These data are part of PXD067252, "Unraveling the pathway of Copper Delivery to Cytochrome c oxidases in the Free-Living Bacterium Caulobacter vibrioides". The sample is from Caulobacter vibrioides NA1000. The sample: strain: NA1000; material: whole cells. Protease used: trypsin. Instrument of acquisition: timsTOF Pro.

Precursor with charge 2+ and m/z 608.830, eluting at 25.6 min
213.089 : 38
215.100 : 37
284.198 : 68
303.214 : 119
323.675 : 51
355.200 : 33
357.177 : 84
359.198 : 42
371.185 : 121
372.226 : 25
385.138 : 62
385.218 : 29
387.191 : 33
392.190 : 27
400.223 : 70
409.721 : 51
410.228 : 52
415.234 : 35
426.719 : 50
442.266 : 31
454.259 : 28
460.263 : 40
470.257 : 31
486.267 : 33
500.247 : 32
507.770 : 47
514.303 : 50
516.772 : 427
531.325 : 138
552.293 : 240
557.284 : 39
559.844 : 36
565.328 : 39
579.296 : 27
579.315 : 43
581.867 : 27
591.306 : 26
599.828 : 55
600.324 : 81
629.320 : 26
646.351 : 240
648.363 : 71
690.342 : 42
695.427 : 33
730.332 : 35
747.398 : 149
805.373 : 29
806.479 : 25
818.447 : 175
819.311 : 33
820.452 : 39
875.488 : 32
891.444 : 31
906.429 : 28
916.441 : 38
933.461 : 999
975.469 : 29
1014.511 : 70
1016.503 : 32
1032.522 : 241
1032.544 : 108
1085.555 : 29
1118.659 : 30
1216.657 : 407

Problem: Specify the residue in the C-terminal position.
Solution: K, that is, lysine.

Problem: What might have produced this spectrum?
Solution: LAVDATDLDRK
Est. probability: 99%

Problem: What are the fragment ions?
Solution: 303.214 -> y2, 531.325 -> y4, 646.351 -> y5, 323.675 -> y5^2, 747.398 -> y6, 818.447 -> y7, 409.721 -> y7^2, 933.461 -> y8, 1032.522 -> y9, 516.772 -> y9^2, 552.293 -> y10^2, 284.198 -> b3, 470.257 -> b5, 400.223 -> y3-H2O, 514.303 -> y4-NH3, 629.320 -> y5-NH3, 916.441 -> y8-NH3, 1014.511 -> y9-H2O, 507.770 -> y9-H2O^2, 1085.555 -> y10-H2O, 442.266 -> a5, 599.828 -> precursor-H2O^2, 600.324 -> precursor-NH3^2, 1216.657 -> precursor, 215.100 -> int VD, 357.177 -> int AVDA, 385.218 -> int LDR, 500.247 -> int DLDR

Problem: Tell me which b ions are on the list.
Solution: b3 and b5.

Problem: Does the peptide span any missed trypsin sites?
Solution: 1 missed: after R10.

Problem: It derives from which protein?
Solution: M61 glycyl aminopeptidase (CCNA_03146, A0A0H3CCH2), residues 59 to 69.